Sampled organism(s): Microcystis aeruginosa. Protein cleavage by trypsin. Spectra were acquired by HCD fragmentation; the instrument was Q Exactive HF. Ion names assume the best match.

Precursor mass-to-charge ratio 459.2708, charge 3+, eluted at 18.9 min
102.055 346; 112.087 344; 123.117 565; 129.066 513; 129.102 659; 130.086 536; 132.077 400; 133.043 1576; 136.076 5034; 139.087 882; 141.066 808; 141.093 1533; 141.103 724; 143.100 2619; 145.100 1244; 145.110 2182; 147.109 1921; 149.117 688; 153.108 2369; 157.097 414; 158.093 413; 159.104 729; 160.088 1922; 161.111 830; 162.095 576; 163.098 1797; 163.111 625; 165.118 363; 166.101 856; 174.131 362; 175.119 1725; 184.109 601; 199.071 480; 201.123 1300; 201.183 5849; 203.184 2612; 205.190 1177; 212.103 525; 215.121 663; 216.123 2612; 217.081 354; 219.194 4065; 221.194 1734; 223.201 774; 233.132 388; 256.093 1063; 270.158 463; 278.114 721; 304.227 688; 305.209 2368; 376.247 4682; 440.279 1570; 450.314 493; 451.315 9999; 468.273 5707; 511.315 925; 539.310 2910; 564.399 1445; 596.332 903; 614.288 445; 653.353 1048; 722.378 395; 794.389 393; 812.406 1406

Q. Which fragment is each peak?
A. y(1) (451.315), y(2) (564.399), b(1) (468.273), b(2) (539.310), b(3) (596.332), b(5) (812.406), b(5)-H2O (794.389), a(1) (440.279), a(2) (511.315), immonium Y (136.076), tag ion (305.209)

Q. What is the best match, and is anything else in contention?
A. (itraq8)-YAGTDIK(itraq8), 0.95

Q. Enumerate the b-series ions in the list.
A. b1, b2, b3 and b5.

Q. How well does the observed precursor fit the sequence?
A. Expected m/z 459.2729; deviation -4.5 ppm.

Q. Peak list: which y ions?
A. y1 and y2.

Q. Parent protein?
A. Co-chaperonin GroES (groES, B0JUI1), residues 78 to 84.